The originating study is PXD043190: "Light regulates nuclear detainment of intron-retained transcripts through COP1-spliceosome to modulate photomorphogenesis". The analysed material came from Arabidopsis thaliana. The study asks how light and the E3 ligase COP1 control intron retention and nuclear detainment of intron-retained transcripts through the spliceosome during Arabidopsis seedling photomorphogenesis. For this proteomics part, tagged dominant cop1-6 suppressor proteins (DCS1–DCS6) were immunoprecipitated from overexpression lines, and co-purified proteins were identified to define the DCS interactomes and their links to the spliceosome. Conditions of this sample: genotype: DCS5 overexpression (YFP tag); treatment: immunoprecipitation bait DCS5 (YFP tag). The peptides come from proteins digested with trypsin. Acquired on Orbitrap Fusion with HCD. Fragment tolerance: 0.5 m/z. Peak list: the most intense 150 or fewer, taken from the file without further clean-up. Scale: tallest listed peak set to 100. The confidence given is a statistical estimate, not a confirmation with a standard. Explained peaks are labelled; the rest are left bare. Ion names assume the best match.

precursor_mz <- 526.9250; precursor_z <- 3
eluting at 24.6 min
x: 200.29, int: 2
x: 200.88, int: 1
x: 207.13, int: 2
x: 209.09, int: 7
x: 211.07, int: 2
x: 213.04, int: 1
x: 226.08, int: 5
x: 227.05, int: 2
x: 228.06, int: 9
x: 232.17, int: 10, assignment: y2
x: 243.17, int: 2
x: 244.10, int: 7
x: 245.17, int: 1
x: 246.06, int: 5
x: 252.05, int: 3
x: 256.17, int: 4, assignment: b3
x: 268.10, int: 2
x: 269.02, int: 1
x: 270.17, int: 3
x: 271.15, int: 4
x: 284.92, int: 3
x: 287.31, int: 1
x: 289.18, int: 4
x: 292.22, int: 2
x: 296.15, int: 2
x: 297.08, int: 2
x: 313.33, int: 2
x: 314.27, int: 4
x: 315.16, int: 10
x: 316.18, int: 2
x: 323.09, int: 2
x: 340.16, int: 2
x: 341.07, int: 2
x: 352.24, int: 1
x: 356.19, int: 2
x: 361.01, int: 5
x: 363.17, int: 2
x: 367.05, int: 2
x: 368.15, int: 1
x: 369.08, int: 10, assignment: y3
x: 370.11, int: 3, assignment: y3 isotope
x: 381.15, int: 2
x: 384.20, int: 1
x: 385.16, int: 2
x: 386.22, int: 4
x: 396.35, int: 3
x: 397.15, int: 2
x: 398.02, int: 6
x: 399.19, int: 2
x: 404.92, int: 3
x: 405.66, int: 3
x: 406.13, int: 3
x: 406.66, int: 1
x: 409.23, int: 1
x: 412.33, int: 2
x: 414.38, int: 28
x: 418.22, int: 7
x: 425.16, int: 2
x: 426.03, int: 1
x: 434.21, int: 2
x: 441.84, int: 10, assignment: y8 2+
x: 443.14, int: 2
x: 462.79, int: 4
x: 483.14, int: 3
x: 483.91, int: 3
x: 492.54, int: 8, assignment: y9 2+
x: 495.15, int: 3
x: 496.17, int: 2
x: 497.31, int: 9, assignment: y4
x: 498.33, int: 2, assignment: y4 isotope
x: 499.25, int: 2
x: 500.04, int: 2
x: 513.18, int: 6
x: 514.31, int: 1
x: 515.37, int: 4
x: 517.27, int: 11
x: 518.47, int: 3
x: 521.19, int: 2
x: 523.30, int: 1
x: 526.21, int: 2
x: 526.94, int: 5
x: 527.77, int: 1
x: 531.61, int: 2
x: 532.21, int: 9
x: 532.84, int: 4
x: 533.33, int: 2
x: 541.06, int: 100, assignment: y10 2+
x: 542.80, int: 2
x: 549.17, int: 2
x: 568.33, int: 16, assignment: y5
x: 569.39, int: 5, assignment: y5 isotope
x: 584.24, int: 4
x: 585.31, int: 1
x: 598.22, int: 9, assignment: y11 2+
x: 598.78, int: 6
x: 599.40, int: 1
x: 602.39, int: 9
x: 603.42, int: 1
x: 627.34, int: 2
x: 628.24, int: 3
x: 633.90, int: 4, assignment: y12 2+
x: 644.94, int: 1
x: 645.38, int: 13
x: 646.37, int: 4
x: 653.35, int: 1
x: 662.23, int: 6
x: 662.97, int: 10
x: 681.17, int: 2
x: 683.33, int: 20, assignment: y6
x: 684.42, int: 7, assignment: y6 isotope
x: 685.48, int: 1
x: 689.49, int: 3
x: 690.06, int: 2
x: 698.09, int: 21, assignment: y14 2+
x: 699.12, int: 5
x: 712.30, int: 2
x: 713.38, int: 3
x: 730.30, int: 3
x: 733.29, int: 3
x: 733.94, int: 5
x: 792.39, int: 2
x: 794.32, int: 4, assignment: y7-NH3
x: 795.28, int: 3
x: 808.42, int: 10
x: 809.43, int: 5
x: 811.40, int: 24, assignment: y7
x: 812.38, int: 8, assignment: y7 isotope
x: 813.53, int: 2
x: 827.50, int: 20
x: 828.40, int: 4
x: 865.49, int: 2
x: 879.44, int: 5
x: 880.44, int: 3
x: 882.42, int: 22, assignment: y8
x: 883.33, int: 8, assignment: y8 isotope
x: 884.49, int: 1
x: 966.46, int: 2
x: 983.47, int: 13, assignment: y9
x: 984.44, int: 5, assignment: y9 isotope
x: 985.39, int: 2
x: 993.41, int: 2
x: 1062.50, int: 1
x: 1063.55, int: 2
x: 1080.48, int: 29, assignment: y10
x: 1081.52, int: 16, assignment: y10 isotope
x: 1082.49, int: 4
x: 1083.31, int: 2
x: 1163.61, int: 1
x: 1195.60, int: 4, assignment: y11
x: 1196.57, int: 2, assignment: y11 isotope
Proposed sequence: LAAGADPTAQDAQHGR
Certainty: 99%
Modified residues: none; Elemental formula: C64H103N23O24; Error: -0.9 ppm; Matched intensity: 46%; Bonds covered: 13 of 15; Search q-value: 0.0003; Measured neutral mass: 1577.753 Da; Termini: one end was not made by the enzyme; Residues whose order the peaks leave open: L1-A2, G15-R16